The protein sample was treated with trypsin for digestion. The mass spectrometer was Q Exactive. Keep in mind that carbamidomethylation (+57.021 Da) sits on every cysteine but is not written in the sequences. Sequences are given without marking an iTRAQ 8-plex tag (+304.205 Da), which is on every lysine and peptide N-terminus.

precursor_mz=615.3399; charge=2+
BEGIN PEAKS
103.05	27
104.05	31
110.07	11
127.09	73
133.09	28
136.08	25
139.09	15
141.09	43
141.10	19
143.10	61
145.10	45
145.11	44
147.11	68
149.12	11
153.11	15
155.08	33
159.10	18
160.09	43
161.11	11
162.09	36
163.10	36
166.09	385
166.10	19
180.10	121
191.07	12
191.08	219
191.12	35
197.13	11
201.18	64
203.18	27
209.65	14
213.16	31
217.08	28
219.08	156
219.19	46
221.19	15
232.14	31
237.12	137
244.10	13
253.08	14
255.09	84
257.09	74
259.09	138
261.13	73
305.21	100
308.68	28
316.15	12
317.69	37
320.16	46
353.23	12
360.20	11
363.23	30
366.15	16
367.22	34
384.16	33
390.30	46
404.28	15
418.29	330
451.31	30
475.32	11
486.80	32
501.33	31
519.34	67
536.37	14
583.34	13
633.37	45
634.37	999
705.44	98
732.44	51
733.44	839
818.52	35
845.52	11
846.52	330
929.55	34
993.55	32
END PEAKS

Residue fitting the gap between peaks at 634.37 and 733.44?
They sit 99.07 apart, and that matches valine (V) (residue mass 99.07).

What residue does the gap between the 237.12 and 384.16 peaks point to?
Measured gap 147.04 versus residue mass 147.04: a match to methionine (M) with oxidation.

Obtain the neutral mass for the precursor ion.
The m/z less the proton mass (1.00728), all multiplied by 2, is 1228.665 Da.

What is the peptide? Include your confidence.
ITDVIM[Oxidation]AF
Match probability: 99%

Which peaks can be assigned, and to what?
- 634.37: b3
- 733.44: b4
- 166.09: y1
- 418.29: b1
- 846.52: b5
- 191.08: int. M[Oxidation]A-CO
- 219.08: int. M[Oxidation]A
- 237.12: y2
- 305.21: whole tag
- 705.44: a4
- 261.13: int. IM[Oxidation]
- 519.34: b2
- 390.30: a1
- 320.16: y3-CH4SO
- 818.52: a5
- 929.55: b6-CH4SO
- 384.16: y3
- 993.55: b6
- 104.05: imm(M)
- 501.33: b2-H2O
- 213.16: int. VI
- 217.08: int. TD
- 366.15: y3-H2O
- 583.34: prec-CH4SO++
- 316.15: int. TDV
- 360.20: int. VIM[Oxidation]

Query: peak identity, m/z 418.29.
At m/z 418.29 the ion is b1, which denotes the first residue (I), charge 1+.

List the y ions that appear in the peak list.
y1, y2 and y3.

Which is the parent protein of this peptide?
Myosin-11 (MYH11, P35749), residues 786 to 793.

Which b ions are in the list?
b1, b2, b3, b4, b5 and b6.